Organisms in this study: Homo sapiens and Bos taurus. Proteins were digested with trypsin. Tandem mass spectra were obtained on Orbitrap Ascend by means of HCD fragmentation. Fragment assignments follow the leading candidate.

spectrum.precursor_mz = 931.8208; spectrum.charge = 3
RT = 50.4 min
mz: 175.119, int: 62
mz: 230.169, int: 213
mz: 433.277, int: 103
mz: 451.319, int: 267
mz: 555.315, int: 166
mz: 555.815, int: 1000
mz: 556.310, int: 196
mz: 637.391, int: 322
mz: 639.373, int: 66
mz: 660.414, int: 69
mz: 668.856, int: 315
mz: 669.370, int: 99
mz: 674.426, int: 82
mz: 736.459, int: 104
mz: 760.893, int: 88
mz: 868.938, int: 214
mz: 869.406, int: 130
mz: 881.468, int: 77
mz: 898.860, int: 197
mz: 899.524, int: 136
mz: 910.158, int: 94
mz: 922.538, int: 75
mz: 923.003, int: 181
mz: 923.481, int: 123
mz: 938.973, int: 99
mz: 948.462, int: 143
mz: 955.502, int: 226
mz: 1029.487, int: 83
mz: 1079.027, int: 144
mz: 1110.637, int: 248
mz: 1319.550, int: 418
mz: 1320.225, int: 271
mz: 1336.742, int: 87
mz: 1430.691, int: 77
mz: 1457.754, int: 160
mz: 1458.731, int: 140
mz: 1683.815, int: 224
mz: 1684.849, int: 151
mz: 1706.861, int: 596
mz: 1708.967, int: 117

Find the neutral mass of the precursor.
In daltons, 2792.441, from (m/z − 1.00728) × 3.

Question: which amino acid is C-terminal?
It is lysine (K).

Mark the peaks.
555.815 b4++; 637.391 y2; 668.856 b6++; 451.319 y1; 1110.637 b4; 1683.815 y12; 868.938 b10++; 1457.754 y10; 1079.027 b14++; 899.524 y4; 736.459 y3; 938.973 b12-H2O++; 760.893 b8++; 1336.742 b6; 1029.487 b13++

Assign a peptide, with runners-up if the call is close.
[TMTpro]-EK[TMTpro]EDPEPSTDGTYVWK[TMTpro] - confident

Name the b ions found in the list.
b4, b6, b8, b10, b13 and b14.

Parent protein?
Prenylcysteine oxidase 1 (PCYOX1, Q9UHG3, Homo sapiens), residues 391 to 406.